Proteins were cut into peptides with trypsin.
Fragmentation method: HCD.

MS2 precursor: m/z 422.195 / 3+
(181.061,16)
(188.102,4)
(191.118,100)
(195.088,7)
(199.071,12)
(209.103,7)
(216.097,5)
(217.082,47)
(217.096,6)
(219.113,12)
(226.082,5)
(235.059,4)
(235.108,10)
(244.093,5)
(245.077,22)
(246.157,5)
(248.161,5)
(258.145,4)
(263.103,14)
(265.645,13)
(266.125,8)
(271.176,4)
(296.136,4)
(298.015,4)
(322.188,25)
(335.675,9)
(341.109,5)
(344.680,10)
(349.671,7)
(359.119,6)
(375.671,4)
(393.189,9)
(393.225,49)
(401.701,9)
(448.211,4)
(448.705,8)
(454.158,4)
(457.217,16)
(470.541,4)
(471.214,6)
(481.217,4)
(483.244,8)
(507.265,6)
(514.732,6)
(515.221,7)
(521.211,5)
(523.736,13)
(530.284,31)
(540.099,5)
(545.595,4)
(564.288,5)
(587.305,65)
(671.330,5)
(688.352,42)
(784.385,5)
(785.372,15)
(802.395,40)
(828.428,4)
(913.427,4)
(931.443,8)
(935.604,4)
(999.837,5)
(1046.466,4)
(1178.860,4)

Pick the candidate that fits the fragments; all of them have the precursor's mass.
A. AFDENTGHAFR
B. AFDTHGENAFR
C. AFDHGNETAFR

Select A (AFDENTGHAFR).

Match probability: 99%
Labelled peaks:
322.188  y2 +FR
393.225  y3 +A
530.284  y4 +H
265.645  y4++
587.305  y5 +G
688.352  y6 +T
344.680  y6++
802.395  y7 +N
401.701  y7++
931.443  y8 +E
1046.466  y9 +D
523.736  y9++
219.113  b2 +AF
671.330  y6-NH3
335.675  y6-H2O++
784.385  y7-H2O
785.372  y7-NH3
393.189  y7-NH3++
913.427  y8-H2O
457.217  y8-H2O++
514.732  y9-H2O++
515.221  y9-NH3++
191.118  a2
188.102  int NT-CO
195.088  int GH
209.103  int HA
216.097  int NT
217.082  int DE-CO
226.082  int EN-H2O
235.108  int FD-CO
244.093  int EN
245.077  int DE
263.103  int FD
266.125  int GHA
296.136  int TGH
341.109  int DEN-H2O
359.119  int DEN